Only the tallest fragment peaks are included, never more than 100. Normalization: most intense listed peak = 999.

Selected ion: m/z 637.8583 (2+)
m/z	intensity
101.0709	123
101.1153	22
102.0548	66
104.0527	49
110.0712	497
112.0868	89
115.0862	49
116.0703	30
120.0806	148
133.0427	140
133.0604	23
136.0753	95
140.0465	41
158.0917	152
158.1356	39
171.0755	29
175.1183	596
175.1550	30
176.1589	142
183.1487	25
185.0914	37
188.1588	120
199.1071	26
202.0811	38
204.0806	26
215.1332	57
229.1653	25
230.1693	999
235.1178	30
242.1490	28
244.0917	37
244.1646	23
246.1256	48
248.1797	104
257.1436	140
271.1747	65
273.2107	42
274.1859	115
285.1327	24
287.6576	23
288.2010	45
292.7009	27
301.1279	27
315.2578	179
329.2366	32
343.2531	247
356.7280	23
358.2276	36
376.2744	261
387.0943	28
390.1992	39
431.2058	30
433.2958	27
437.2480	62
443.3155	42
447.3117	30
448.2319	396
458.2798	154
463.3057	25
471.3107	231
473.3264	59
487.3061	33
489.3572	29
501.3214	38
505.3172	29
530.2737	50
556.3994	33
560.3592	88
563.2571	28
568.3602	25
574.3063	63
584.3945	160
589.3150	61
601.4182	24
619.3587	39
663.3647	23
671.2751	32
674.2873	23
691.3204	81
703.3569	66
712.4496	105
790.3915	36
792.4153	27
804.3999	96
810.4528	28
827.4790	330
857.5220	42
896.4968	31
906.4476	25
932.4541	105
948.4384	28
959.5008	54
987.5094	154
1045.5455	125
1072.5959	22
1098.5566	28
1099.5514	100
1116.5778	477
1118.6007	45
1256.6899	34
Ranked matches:
#1 [TMT6plex]-LQLQDC[Carbamidomethyl]LR: 99%
Molecular formula: C51[13C]4H96N15[15N]O16S | Precursor error: +0.4 ppm | Matched intensity: 49% | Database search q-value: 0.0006 | Organism: Nematostella vectensis | Precursor neutral mass: 1273.702 Da | Stretches of unproven order: none
Peaks accounted for: 101.0709 = Imm-Q, 112.0868 = Imm-R-NH3, 133.0427 = Imm-C(cam), 158.0917 = y1-NH3, 175.1183 = y1, 230.1693 = cleaved tag, 271.1747 = y2-NH3, 288.2010 = y2, 315.2578 = a1, 343.2531 = b1, 431.2058 = y3-NH3, 443.3155 = a2, 448.2319 = y3, 471.3107 = b2, 556.3994 = a3, 563.2571 = y4, 584.3945 = b3, 674.2873 = y5-NH3, 691.3204 = y5, 712.4496 = b4, 804.3999 = y6, 810.4528 = b5-NH3, 827.4790 = b5, 932.4541 = y7, 987.5094 = b6

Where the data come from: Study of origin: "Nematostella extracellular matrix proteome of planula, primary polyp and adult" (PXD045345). The sample was taken from Nematostella vectensis. Sample conditions: material: decellularized mesoglea (extracellular matrix). The proteins were cleaved with trypsin. Run on Q Exactive.